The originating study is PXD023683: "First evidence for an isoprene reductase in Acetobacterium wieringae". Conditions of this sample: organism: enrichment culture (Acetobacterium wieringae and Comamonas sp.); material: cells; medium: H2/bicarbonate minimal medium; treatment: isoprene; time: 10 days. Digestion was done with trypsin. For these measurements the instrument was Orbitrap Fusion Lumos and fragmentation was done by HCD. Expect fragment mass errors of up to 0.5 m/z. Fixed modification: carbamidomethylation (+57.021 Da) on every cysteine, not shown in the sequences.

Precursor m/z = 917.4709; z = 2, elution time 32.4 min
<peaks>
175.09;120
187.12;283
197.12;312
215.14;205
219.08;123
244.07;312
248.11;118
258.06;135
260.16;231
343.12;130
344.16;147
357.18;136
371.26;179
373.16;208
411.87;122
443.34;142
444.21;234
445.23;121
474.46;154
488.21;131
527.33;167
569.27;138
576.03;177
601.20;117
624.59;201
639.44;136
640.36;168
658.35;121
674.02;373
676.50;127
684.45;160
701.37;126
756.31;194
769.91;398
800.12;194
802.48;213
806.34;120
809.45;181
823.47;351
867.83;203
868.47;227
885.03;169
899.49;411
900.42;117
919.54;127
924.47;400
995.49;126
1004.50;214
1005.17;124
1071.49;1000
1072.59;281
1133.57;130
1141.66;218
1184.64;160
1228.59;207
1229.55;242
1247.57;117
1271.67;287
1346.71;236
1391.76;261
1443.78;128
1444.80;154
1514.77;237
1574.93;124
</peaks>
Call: VPVFYSHSESVNVELK 98%
Modifications: none | Molecular formula: C84H128N20O26 | Bond coverage: 10 of 15 | Stretches of unproven order: S8-S10, V11-N12, V13-E14, L15-K16
What each peak is:
* 899.49 = b8-H2O+ or y8-H2O+
* 769.91 = y13++
* 674.02 = b12++
* 197.12 = b2+
* 1391.76 = y12+
* 1346.71 = b12+
* 260.16 = y2+
* 1141.66 = y10+
* 1004.50 = y9+
* 802.48 = a7+
* 1228.59 = y11+
* 867.83 = y15++
* 371.26 = y3-H2O+
* 684.45 = y6-NH3+
* 443.34 = b4+
* 488.21 = y4+
* 1133.57 = b10+
* 701.37 = y6+